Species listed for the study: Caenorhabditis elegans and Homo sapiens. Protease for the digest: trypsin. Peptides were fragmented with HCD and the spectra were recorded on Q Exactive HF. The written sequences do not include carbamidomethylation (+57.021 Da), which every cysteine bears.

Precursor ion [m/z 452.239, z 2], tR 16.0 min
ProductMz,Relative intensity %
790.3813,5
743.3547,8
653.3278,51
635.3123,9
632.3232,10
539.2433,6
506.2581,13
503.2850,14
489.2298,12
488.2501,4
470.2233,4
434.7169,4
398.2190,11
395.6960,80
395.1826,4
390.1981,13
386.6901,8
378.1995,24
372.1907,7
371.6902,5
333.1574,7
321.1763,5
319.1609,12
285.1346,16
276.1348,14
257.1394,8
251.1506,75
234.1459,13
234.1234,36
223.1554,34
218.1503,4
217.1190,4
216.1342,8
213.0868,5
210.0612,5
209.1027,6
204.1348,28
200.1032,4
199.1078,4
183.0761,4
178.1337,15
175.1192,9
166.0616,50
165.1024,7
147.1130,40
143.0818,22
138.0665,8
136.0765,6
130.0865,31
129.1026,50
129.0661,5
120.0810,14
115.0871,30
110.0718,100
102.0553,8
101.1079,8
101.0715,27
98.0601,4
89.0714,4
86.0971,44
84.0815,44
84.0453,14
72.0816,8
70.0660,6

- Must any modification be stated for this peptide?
  The answer is no.

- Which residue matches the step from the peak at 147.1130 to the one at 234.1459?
  They sit 87.0329 apart, and that matches serine (S) (residue mass 87.0320).

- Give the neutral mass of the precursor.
  Neutral mass: 902.463 Da; formula: (m/z − 1.00728) × 2.

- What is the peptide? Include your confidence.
  LHFQGSSK (prob. 99%)

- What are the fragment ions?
  imm Q-NH3 (84.0453); imm K-NH3 (84.0815); imm L/I (86.0971); imm Q (101.0715); imm K (101.1079); imm H (110.0718); imm F (120.0810); y1-H2O (129.1026); y1-NH3 (130.0865); y1 (147.1130); y2-H2O (216.1342); y2-NH3 (217.1190); a2 (223.1554); y2 (234.1459); b2 (251.1506); HF-CO internal (257.1394); FQ internal (276.1348); HF internal (285.1346); y3 (321.1763); FQG internal (333.1574); y4 (378.1995); y7-H2O²⁺ (386.6901); y7²⁺ (395.6960); b3 (398.2190); y5-H2O (488.2501); y5-NH3 (489.2298); y5 (506.2581); y6-H2O (635.3123); y6 (653.3278); y7 (790.3813)

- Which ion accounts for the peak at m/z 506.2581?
  The peak at m/z 506.2581 is assigned to y5, which represents the last 5 residues (QGSSK), charge 1+.

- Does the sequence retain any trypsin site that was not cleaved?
  None were missed.

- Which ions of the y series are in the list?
  y1, y2, y3, y4, y5, y6 and y7.